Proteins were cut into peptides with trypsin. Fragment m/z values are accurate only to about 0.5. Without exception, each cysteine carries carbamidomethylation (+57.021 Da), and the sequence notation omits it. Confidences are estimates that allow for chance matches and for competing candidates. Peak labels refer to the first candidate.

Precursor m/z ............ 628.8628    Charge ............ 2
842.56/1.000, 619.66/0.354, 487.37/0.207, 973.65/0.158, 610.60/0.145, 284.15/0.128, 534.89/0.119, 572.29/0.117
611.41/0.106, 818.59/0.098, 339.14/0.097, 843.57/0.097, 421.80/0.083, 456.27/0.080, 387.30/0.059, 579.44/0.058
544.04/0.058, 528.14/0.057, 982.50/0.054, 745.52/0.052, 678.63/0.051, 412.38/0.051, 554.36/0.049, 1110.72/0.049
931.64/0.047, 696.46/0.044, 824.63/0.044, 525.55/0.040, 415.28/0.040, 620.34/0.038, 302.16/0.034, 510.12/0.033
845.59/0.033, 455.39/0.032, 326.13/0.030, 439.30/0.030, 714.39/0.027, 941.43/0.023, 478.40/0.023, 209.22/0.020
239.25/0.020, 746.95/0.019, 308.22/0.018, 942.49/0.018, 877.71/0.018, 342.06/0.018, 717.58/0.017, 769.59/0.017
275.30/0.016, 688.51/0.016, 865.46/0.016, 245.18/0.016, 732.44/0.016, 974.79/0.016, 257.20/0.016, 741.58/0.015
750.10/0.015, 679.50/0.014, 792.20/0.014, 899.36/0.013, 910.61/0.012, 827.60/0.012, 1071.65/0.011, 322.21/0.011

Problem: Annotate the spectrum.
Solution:
y(2) +KK 275.30
y(3) +H 412.38
y(4) +I 525.55
y(6) +GY 745.52
y(7) +P 842.56
y(7)++ 421.80
y(8) +M 973.65
y(8)++ 487.37
y(9)++ +I 544.04
y(10)++ +G 572.29
b(3) +IGI 284.15
b(4) +M 415.28
b(7) +PGY 732.44
b(8) +I 845.59
b(9) +H 982.50
b(10) +K 1110.72
y(7)-H2O 824.63
b(7)-H2O 714.39
a(4) 387.30
prec-H2O++ 619.66
y(7) isotope 843.57
y(8) isotope 974.79

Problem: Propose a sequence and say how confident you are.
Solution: IGIMPGYIHKK (very strong)

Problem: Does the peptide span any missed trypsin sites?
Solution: 1 altogether: after K10.